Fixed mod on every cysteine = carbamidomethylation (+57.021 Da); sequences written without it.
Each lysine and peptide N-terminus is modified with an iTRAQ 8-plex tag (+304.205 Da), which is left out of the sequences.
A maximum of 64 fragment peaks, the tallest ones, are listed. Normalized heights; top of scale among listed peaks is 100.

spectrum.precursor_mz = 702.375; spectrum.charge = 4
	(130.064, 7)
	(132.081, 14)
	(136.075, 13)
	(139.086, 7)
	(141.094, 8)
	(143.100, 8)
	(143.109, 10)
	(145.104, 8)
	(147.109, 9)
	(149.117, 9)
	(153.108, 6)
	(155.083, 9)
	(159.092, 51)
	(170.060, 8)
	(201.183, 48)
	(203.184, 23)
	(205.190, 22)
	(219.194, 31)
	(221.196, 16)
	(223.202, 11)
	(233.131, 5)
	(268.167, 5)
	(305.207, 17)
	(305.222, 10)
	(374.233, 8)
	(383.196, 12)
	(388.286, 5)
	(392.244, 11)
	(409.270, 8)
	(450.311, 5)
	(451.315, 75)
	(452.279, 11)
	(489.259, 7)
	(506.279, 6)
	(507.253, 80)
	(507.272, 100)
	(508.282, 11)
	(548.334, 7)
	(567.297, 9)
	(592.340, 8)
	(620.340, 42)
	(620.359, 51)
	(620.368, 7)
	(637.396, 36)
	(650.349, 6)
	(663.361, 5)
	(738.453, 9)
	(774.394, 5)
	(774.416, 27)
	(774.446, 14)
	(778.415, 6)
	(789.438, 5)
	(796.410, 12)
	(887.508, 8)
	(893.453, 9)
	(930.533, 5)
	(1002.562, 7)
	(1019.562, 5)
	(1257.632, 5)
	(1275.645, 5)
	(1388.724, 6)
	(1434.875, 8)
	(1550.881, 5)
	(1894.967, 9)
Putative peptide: SDLPGLDKDTEDSSTWK - 99%
Monoisotopic mass: 2805.4800 Da | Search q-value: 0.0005 | Protein match: Na(+)/H(+) exchange regulatory cofactor NHE-RF (NHERF2, A0ABI7W9A5) | Residues: 295-311 | Organism: Felis catus | Measured neutral mass: 2805.471 Da | Order not shown by the fragments: P4-G5, D7-D9, T10-D12
Fragment assignments:
* 507.272 = b2
* 451.315 = y1
* 620.359 = b3
* 159.092 = W immonium
* 637.396 = y2
* 774.416 = b5
* 392.244 = b1
* 1894.967 = b12
* 738.453 = y3
* 887.508 = b6
* 489.259 = b2-H2O
* 620.368 = y2-NH3
* 268.167 = int LPG
* 1257.632 = y8
* 663.361 = int DKD

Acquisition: Biological source: Felis catus. Experimental condition: time: 7 days post-infection. The peptides come from proteins digested with trypsin. Mass spectrometer used: TripleTOF 5600.